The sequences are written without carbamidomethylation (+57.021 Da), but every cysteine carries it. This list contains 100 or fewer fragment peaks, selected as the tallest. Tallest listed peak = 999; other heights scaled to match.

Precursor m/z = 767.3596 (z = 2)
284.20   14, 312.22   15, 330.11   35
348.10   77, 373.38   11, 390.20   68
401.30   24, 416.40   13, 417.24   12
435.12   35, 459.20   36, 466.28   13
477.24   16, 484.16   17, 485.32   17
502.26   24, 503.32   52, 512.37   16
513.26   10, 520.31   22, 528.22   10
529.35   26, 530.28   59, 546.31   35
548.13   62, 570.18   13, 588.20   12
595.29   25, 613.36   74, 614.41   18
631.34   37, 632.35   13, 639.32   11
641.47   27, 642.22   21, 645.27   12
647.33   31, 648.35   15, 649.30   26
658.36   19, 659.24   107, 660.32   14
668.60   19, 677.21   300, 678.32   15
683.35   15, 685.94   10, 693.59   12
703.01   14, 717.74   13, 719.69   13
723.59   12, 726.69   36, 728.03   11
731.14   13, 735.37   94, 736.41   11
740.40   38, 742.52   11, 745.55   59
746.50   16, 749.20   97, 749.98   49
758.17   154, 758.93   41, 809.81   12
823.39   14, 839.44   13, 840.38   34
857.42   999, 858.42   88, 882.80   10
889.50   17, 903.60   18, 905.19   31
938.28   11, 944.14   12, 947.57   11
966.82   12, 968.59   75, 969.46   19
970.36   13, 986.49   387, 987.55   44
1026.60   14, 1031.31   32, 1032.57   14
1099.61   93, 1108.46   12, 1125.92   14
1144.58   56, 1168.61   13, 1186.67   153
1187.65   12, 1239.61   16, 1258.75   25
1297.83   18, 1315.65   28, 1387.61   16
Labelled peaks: [(390.20, "y3"), (503.32, "y4"), (631.34, "y5"), (857.42, "y7"), (986.49, "y8"), (1099.61, "y9"), (1186.67, "y10"), (1315.65, "y11"), (348.10, "b3"), (435.12, "b4"), (548.13, "b5"), (677.21, "b6"), (1031.31, "b9"), (1144.58, "b10"), (613.36, "y5-H2O"), (840.38, "y7-NH3"), (968.59, "y8-H2O"), (330.11, "b3-H2O"), (530.28, "b5-H2O"), (659.24, "b6-H2O"), (520.31, "a5"), (758.17, "precursor-H2O(2+)"), (614.41, "y5-H2O iso1"), (632.35, "y5 iso1"), (660.32, "b6-H2O iso1"), (678.32, "b6 iso1"), (858.42, "y7 iso1"), (987.55, "y8 iso1"), (1187.65, "y10 iso1")]
Assignment: M(ox)AESLEPEQLNEK
P(correct): 0.99
Formula: C63H104N16O26S
Monoisotopic mass: 1532.7028 Da
Error: +1.2 ppm
Taxon: Staphylococcus aureus
Measured neutral mass: 1532.705 Da
Order not fixed by the main ion series: M1-A2, P7-E8, N11-K13

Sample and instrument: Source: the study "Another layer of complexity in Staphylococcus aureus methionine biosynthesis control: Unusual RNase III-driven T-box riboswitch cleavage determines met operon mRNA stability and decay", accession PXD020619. The biological source of the sample is Staphylococcus aureus subsp. aureus str. Newman. Sample conditions: strain: Newman; material: cells; medium: chemically defined medium without methionine; treatment: methionine addition after methionine deprivation; dose: 10 mM methionine; time: 60 min after methionine addition; method: Orbitrap Elite, label-free. Digestion of the proteins employed trypsin. Fragmentation type: CID. Fragment masses are of low resolution, good to about 0.5 m/z.